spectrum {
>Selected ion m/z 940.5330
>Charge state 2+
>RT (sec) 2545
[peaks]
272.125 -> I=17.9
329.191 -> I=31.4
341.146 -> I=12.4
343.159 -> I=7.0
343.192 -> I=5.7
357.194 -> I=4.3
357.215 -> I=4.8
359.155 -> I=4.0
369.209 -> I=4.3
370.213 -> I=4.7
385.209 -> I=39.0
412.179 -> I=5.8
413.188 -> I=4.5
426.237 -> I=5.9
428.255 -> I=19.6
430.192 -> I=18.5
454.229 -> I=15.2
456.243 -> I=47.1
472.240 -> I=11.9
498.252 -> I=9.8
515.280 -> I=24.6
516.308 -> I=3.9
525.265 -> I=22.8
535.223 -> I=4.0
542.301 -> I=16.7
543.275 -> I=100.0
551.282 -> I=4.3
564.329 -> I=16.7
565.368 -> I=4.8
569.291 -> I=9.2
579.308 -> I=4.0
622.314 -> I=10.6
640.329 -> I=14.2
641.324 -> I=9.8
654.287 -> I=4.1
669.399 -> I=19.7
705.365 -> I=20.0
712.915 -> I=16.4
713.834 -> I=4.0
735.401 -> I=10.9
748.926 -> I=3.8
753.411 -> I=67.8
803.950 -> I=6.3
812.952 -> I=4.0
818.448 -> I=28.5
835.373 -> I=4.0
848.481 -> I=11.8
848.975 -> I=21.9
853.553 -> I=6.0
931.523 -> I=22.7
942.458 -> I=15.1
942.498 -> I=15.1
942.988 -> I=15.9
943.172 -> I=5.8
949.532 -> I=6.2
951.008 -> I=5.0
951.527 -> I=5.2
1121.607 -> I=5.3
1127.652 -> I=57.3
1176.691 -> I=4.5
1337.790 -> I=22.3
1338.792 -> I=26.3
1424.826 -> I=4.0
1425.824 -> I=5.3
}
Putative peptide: AIAEASPIPVILYNVPGR - high
Modified residues: none
Chemical formula: C87H142N22O24
Precursor mass error: -2.8 ppm
Matched intensity: 75%
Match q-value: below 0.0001
Source protein: 4-hydroxy-tetrahydrodipicolinate synthase (dapA, A0ABY0LUX7)
Measured neutral mass: 1879.051 Da
Order taken from the database: A1-I2, P9-V10, P16-R18
What each peak is: 272.125 int(AEA), 329.191 y3, 359.155 int(AEAS), 369.209 int(ASPI), 385.209 b4, 428.255 y4, 456.243 b5, 515.280 a6, 525.265 b6-H2O, 542.301 y5, 543.275 b6, 564.329 y10(2+), 622.314 b7-H2O, 640.329 b7, 669.399 y12(2+), 705.365 y6, 712.915 y13(2+), 735.401 b8-H2O, 753.411 b8, 803.950 y15-H2O(2+), 812.952 y15(2+), 818.448 y7, 848.481 y16(2+), 848.975 y16(2+)+i, 931.523 y8, 949.532 b10, 1127.652 y10, 1337.790 y12, 1338.792 y12+i, 1424.826 y13, 1425.824 y13+i

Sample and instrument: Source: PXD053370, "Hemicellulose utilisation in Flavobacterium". Organism(s): Flavobacterium sp. F52. Sample conditions: material: whole cells; medium: minimal A medium with glucose. enzyme=trypsin. Mass spectrometer used: Orbitrap Fusion.